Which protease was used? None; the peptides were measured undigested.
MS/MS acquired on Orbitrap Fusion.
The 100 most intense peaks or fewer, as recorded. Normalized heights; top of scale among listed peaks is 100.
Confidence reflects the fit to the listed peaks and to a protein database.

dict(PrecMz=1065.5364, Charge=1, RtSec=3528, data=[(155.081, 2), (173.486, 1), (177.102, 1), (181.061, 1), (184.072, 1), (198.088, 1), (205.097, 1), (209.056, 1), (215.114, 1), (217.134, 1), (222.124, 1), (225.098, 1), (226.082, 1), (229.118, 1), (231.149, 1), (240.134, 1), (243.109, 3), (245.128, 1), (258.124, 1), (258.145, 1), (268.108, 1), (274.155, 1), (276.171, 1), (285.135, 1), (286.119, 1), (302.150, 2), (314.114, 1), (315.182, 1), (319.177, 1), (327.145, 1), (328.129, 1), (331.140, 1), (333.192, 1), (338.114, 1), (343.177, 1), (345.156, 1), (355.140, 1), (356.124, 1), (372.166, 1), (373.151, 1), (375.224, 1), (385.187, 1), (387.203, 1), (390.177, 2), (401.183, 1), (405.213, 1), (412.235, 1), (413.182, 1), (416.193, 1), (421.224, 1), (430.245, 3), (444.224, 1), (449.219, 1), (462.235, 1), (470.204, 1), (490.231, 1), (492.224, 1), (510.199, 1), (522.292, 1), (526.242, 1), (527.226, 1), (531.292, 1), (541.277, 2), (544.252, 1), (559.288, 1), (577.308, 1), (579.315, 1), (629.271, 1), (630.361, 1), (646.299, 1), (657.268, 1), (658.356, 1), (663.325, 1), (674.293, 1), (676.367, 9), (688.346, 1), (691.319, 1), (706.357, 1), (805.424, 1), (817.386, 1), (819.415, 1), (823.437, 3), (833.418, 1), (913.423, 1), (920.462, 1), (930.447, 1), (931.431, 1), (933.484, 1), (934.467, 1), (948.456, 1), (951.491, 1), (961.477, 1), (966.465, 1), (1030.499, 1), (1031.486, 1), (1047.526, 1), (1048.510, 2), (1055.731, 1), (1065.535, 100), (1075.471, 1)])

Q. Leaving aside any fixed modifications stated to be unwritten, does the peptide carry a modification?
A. The answer is no.

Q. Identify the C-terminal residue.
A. The residue is valine (V).

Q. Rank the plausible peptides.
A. {"NQFPGFKEV": 0.99}

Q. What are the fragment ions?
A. 155.081 is internal-PG, 177.102 is internal-GF-CO, 205.097 is internal-GF, 215.114 is a2, 217.134 is internal-FP-CO, 229.118 is y2-H2O, 240.134 is internal-KE-H2O, 243.109 is b2, 245.128 is internal-FP, 258.145 is internal-KE, 276.171 is internal-FK, 302.150 is internal-FPG, 333.192 is internal-GFK, 375.224 is y3, 387.203 is internal-FKE-H2O, 390.177 is b3, 405.213 is internal-FKE, 430.245 is internal-PGFK, 449.219 is internal-FPGF, 462.235 is internal-GFKE, 470.204 is b4-NH3, 522.292 is y4, 526.242 is b5-H2O, 527.226 is b5-NH3, 544.252 is b5, 559.288 is internal-PGFKE, 579.315 is y5, 658.356 is y6-H2O, 663.325 is a6, 674.293 is b6-NH3, 676.367 is y6, 691.319 is b6, 805.424 is y7-H2O, 819.415 is b7, 823.437 is y7, 920.462 is a8, 930.447 is b8-H2O, 931.431 is b8-NH3, 933.484 is y8-H2O, 934.467 is y8-NH3, 948.456 is b8, 951.491 is y8, 1047.526 is precursor-H2O, 1048.510 is precursor-NH3, 1065.535 is precursor

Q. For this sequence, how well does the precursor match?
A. Taking 1065.5364 as the calculated m/z, the error equals 0.0 ppm.

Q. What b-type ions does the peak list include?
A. b2, b3, b5, b6, b7 and b8.

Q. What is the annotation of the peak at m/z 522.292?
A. It is y4 at m/z 522.292: the last 4 residues (FKEV), charge 1+.